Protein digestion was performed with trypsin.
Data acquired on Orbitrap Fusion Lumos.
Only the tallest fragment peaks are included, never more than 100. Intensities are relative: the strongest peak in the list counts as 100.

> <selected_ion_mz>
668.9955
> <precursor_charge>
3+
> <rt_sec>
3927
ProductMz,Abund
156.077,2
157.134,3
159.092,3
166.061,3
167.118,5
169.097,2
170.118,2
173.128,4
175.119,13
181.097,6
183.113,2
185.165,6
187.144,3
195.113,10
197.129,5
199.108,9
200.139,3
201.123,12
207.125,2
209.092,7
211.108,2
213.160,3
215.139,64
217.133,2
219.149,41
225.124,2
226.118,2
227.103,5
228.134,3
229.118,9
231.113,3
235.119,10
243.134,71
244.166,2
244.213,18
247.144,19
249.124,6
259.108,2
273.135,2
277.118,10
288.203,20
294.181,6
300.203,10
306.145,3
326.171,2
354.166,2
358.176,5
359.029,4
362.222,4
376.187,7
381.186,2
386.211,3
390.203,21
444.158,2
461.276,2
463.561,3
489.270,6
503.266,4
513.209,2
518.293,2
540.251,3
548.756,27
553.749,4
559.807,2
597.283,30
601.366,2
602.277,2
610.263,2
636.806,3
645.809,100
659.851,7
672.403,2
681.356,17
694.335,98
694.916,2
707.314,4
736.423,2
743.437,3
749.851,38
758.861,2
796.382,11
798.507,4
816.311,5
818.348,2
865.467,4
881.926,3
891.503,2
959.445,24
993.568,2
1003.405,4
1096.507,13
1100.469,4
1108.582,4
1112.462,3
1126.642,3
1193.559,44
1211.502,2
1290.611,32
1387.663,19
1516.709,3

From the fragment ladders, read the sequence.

At charge 3+, a precursor m/z of 668.9955 gives a neutral mass of 2003.965 Da.

Start at 19.018 (water plus a proton) and follow the y series from the C-terminus:
y1 175.119: +156.101 = R
y2 288.203: +113.084 = L/I
y4 518.293: +230.090 = tentatively E + T, or M + V, order unknown
y5 681.356: +163.063 = Y
y6 796.382: +115.026 = D
y7 959.445: +163.063 = Y
y8 1096.507: +137.062 = H
y9 1193.559: +97.052 = P
y10 1290.611: +97.052 = P
y11 1387.663: +97.052 = P
y12 1516.709: +129.046 = E
Remaining mass between the last y ion and MH+: 488.26 = a gap, not read here

b series | from N-terminus | start H+ (1.007):
b2 243.134: +242.127 = tentatively E + L/I, or K + N, order unknown
b3 390.203: +147.069 = F
b4 489.270: +99.067 = V

So far the sequence reads <gap 242.127>FVEPPPHYDY<gap 230.090>LR, with masses in place of the unread parts. Leu and Ile weigh the same, so both are written L.

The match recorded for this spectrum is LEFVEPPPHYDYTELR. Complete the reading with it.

LE weighs 242.127, for the gap of 242.127.
TE weighs 230.090, for the gap of 230.090.
Peptide mass: 2003.963 Da (calculated).

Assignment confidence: 99%
What each peak is: internal PP-CO (167.12), y1 (175.12), internal PP (195.11), internal EP-CO (199.11), internal VE-CO (201.12), internal PH-CO (207.13), internal EP-H2O (209.09), internal VE-H2O (211.11), a2 (215.14), internal FV-CO (219.15), b2-H2O (225.12), internal EP (227.10), internal VE (229.12), internal PH (235.12), b2 (243.13), internal FV (247.14), internal EF-CO (249.12), internal EF-H2O (259.11), internal EF (277.12), y2 (288.20), internal VEP (326.17), internal EFV-H2O (358.18), internal EFV (376.19), b3 (390.20), a4 (461.28), b4 (489.27), internal PHYD (513.21), y4 (518.29), y8++ (548.76), y9++ (597.28), internal PPHYD (610.26), y10-H2O++ (636.81), y10++ (645.81), y5 (681.36), y11++ (694.34), internal PPPHYD (707.31), y12-H2O++ (749.85), y12++ (758.86), y6 (796.38), y14++ (881.93), y7 (959.45), y8 (1096.51), y9 (1193.56), y10 (1290.61), y11 (1387.66), y12 (1516.71)